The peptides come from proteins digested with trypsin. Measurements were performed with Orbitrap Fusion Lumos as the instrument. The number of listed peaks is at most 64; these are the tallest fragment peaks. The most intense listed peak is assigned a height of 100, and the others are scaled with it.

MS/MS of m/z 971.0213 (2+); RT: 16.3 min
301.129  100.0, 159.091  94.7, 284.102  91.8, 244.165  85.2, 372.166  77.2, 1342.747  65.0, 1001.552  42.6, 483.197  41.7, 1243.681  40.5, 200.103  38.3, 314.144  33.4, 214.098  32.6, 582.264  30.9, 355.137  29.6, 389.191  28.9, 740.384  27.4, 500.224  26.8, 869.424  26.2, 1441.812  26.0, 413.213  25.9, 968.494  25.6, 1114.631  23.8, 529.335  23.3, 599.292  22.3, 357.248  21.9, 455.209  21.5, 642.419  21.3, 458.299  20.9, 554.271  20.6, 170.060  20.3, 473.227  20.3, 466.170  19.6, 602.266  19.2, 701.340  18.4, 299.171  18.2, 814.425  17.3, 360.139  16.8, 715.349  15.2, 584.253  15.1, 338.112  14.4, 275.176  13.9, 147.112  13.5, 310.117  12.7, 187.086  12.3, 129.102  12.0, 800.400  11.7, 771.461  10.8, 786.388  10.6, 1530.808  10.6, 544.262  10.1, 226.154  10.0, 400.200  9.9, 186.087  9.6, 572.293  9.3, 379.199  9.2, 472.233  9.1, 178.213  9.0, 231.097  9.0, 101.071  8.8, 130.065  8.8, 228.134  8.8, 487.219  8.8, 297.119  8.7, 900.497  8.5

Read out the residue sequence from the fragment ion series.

The neutral mass of the precursor (m/z 971.0213, 2+) is 1940.028 Da.

y-ion series, C-terminus onward, starting at 19.018 (water plus a proton):
y1 147.112: +128.094 = K
y2 244.165: +97.053 = P
y3 357.248: +113.083 = L/I
y4 458.299: +101.051 = T
y5 529.335: +71.036 = A
y6 642.419: +113.084 = L/I
y7 771.461: +129.042 = E
y8 900.497: +129.036 = E
y9 1001.552: +101.055 = T
y10 1114.631: +113.079 = L/I
y11 1243.681: +129.050 = E
y12 1342.747: +99.066 = V
y13 1441.812: +99.065 = V
Mass difference, last y ion to MH+: 499.22 = a gap, not read here

The b ions, taken from the N-terminus, build up from a proton (1.007):
b2 301.129: +300.122 = a gap, perhaps H + Y, or N + W
b3 372.166: +71.037 = A
b4 500.224: +128.058 = Q
b5 599.292: +99.068 = V

The steps fix [gap 300.122]AQVVELTEELATLPK, where a mass stands for residues that they leave open. Read L as L or I.

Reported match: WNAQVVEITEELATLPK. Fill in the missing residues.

Gap 300.122 -> WN (300.122)
Total: 1940.025 Da calculated, 1940.028 Da from the precursor.

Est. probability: 99%
Ion assignments: 101.07 Q immonium, 129.10 y1-H2O, 147.11 y1, 159.09 W immonium, 186.09 NA internal, 200.10 AQ internal, 226.15 y2-H2O, 228.13 QV internal, 231.10 TE internal, 244.17 y2, 284.10 b2-NH3, 299.17 AQV internal, 301.13 b2, 314.14 NAQ internal, 355.14 b3-NH3, 357.25 y3, 360.14 TEE internal, 372.17 b3, 413.21 NAQV internal, 458.30 y4, 473.23 EITE internal, 483.20 b4-NH3, 500.22 b4, 529.34 y5, 582.26 b5-NH3, 599.29 b5, 642.42 y6, 771.46 y7, 900.50 y8, 1001.55 y9, 1114.63 y10, 1243.68 y11, 1342.75 y12, 1441.81 y13